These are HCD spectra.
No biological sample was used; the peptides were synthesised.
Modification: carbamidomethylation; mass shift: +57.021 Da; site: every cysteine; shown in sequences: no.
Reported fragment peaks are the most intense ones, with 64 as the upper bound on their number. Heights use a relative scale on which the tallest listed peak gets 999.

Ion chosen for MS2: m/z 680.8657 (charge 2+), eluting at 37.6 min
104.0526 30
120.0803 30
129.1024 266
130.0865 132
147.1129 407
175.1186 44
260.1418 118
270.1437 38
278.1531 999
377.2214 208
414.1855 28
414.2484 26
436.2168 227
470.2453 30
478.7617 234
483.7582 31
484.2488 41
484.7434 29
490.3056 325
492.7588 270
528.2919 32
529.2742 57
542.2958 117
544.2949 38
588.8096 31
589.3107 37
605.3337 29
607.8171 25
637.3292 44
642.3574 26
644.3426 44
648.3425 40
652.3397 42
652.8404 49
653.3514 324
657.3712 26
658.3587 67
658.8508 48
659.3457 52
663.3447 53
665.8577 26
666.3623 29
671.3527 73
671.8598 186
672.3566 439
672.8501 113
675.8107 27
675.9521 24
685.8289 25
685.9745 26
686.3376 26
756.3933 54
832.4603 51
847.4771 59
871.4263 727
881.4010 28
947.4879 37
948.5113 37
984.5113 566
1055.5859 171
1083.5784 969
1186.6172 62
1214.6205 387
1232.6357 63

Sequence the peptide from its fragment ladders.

The neutral mass is 1359.717 Da for the 2+ precursor at m/z 680.8657.

Start at 19.018 (water plus a proton) and follow the y series from the C-terminus:
y1 147.1129: +128.0951 = K
y2 278.1531: +131.0402 = M
y3 377.2214: +99.0683 = V
y4 490.3056: +113.0842 = L/I
y5 605.3337: +115.0281 = D
y7 832.4603: +227.1266 = possibly A + R, or L/I + N, or Q + V
y8 947.4879: +115.0276 = D
Difference between MH+ and the last y ion: 413.24 = a gap (residues unknown)

Reading the b ions from the N-terminus, with a proton (1.007) as the start:
b? 414.2484: +413.2411 = a gap (residues unknown)
b? 529.2742: +115.0258 = D
b? 642.3574: +113.0832 = L/I
b? 756.3933: +114.0359 = N
b? 871.4263: +115.0330 = D
b? 984.5113: +113.0850 = L/I
b? 1083.5784: +99.0671 = V
b? 1214.6205: +131.0421 = M
Last b ion to MH+ minus water: 128.09 = K

What the steps support is <gap 413.2411>DLNDLVMK; they leave the rest open. Read L as L or I.

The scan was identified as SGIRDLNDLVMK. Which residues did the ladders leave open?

SGIR accounts for the 413.2411 gap (calc. 413.239).
Calculated mass 1359.718 Da; observed 1359.717 Da.

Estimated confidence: 99%
Peak identities: immonium M = 104.0526, y(1)-H2O = 129.1024, y(1)-NH3 = 130.0865, y(1) = 147.1129, y(2)-H2O = 260.1418, y(2) = 278.1531, y(3) = 377.2214, b(4) = 414.2484, b(8)²⁺ = 436.2168, b(9)-H2O²⁺ = 483.7582, b(9)-NH3²⁺ = 484.2488, y(4) = 490.3056, b(9)²⁺ = 492.7588, b(5) = 529.2742, b(10)²⁺ = 542.2958, y(5) = 605.3337, b(11)²⁺ = 607.8171, b(6) = 642.3574, precursor-H2O²⁺ = 671.8598, precursor-NH3²⁺ = 672.3566, b(7) = 756.3933, y(7) = 832.4603, b(8) = 871.4263, y(8) = 947.4879, b(9) = 984.5113, a(10) = 1055.5859, b(10) = 1083.5784, b(11) = 1214.6205